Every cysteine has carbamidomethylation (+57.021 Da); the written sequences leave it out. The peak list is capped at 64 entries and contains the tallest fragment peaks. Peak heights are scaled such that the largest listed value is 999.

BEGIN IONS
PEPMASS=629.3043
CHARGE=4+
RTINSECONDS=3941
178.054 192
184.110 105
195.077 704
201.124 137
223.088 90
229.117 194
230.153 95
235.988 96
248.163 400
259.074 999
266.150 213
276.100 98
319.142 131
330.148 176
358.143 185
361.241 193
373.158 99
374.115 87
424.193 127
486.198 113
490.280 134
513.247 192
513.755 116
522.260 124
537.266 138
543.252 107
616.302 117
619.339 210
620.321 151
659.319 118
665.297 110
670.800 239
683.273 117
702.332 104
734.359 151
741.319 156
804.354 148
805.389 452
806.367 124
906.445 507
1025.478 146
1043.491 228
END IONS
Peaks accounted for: 259.074: b2-NH3, 906.445: y8, 805.389: y7, 248.163: y2, 670.800: b13-H2O++, 1043.491: y9, 619.339: y5, 229.117: VE internal, 361.241: y3, 513.247: y9-H2O++, 358.143: b3-NH3, 734.359: y6, 1025.478: y9-H2O, 201.124: VE-CO internal, 490.280: y4, 319.142: FNG internal, 522.260: y9++, 486.198: b4-H2O, 276.100: b2, 230.153: y2-H2O
Assignment: QM[Oxidation]VEFNGLGHSAAIHTADEELTK
Probability: 90%
Modifications: oxidation on M2; Precursor error: +1.0 ppm; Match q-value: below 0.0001; Precursor neutral mass: 2513.188 Da

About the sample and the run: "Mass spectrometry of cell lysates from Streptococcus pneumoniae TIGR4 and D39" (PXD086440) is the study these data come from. Species in the dataset: Streptococcus pneumoniae TIGR4 and Streptococcus pneumoniae D39. Experimental condition: strain: TIGR4; genotype: wild type; material: cell lysate; extract: size-exclusion fractions 4-5, >10 kDa, SDS-PAGE band. The digesting enzyme was trypsin. The measurements were made on Q Exactive HF.